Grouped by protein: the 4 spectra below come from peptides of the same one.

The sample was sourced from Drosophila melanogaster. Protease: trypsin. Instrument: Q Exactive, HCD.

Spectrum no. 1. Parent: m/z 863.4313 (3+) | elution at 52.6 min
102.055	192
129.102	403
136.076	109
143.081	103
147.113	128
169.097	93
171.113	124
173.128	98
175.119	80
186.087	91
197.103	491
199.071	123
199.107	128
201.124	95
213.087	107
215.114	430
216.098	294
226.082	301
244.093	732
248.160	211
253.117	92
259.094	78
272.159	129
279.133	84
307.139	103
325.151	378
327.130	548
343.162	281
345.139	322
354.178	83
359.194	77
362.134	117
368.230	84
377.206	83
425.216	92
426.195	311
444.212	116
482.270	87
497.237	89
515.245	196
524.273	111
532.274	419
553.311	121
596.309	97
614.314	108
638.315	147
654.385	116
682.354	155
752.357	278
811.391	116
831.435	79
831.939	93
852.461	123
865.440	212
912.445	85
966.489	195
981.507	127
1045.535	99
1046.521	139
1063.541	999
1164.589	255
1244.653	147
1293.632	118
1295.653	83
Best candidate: NETVAVKPAANAEETPTLNNFETK, 98%
Fragment assignments:
- y9, 1063.541
- b2, 244.093
- b3-H2O, 327.130
- y9^2+, 532.274
- y1-H2O, 129.102
- b3, 345.139
- b4-H2O, 426.195
- b2-H2O, 226.082
- a2, 216.098
- y6, 752.357
- y10, 1164.589
- y7, 865.440
- y2, 248.160
- b5, 515.245
- y8, 966.489
- imm E, 102.055
- y5, 638.315
- y9-NH3, 1046.521
- int. TVA, 272.159
- int. TP, 199.107
- y1, 147.113
- int. VA, 171.113
- y11, 1293.632
- b4, 444.212
- y4, 524.273
- b6, 614.314
- int. AA, 143.081
- y9-H2O, 1045.535
- int. TV-CO, 173.128
- b6-H2O, 596.309
- int. TV, 201.124
- int. PA, 169.097
- int. PAANA, 425.216
- int. AN, 186.087
- b5-H2O, 497.237
- b10-H2O^2+, 482.270
- int. KPAA, 368.230
- int. PAAN, 354.178
- b13, 1295.653
- y3, 377.206
- int. EE, 259.094
- y3-H2O, 359.194

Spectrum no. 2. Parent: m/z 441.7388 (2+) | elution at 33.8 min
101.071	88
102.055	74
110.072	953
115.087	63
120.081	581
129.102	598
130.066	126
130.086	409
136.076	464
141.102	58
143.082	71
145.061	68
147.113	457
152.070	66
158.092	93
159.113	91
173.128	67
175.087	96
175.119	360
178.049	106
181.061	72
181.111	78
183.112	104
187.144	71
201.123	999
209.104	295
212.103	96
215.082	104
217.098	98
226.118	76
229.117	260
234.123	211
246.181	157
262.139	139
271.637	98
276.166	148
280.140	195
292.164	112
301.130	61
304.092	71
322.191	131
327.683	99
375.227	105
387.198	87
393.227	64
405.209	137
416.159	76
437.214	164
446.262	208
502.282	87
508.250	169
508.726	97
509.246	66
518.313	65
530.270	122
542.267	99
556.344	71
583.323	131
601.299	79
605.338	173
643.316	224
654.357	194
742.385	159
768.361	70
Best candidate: DLAHALDK, 99%
Fragment assignments:
- a2, 201.123
- imm H, 110.072
- y1-H2O, 129.102
- y1, 147.113
- y1-NH3, 130.086
- b2, 229.117
- y4, 446.262
- int. AHA, 280.140
- y6, 654.357
- b5, 508.250
- b4, 437.214
- y2, 262.139
- y5, 583.323
- y5^2+, 292.164
- y3, 375.227
- y6^2+, 327.683
- int. LAHA, 393.227

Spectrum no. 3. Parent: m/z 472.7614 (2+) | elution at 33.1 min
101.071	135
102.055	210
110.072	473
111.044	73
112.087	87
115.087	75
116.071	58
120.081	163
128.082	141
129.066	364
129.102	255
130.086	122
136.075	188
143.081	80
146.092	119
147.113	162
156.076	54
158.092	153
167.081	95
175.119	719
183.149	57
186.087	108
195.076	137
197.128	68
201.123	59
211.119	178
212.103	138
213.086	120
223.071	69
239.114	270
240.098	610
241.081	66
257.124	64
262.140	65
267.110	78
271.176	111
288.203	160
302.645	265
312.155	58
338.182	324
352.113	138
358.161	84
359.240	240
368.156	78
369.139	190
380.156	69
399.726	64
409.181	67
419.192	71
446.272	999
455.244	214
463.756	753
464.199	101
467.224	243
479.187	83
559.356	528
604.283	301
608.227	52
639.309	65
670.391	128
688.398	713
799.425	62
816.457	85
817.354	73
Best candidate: QQELSALR, 99%
Fragment assignments:
- y4, 446.272
- prec-H2O^2+, 463.756
- y1, 175.119
- y6, 688.398
- b2-NH3, 240.098
- y5, 559.356
- b2-H2O, 239.114
- y3, 359.240
- imm E, 102.055
- b3-NH3, 369.139
- y2, 288.203
- y1-NH3, 158.092
- a1, 101.071
- y6-H2O, 670.391
- y2-NH3, 271.176
- imm R-NH3, 112.087
- y7, 816.457
- b3-H2O, 368.156
- b6-H2O, 639.309
- y7-H2O^2+, 399.726
- b2, 257.124
- y7-NH3, 799.425
- int. LS, 201.123

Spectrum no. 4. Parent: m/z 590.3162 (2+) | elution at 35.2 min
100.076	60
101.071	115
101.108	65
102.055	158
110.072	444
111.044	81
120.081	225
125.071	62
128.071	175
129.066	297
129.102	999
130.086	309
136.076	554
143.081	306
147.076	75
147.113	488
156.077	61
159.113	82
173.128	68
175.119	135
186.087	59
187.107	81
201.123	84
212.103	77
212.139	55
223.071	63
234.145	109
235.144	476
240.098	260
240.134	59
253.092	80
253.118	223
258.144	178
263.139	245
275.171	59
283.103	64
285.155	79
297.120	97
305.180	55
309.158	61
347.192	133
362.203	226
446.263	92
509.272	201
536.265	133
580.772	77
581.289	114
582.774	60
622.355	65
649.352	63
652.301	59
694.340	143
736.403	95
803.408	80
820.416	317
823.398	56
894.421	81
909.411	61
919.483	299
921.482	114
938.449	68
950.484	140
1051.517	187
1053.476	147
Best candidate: KTFEEVVAEK, 99%
Fragment assignments:
- y1-H2O, 129.102
- y1, 147.113
- y1-NH3, 130.086
- imm F, 120.081
- y9, 1051.517
- y2-H2O, 258.144
- imm E, 102.055
- y8, 950.484
- y3, 347.192
- y4, 446.263
- y7, 803.408
- a1, 101.108
- b2-H2O, 212.139

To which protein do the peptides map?
Aluminum tubes, isoform G (alt, Q960Y8).

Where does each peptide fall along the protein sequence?
KTFEEVVAEK (30-39), NETVAVKPAANAEETPTLNNFETK (165-188), DLAHALDK (285-292), QQELSALR (589-596).

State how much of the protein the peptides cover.
That is 50 of 874 residues, so 6%.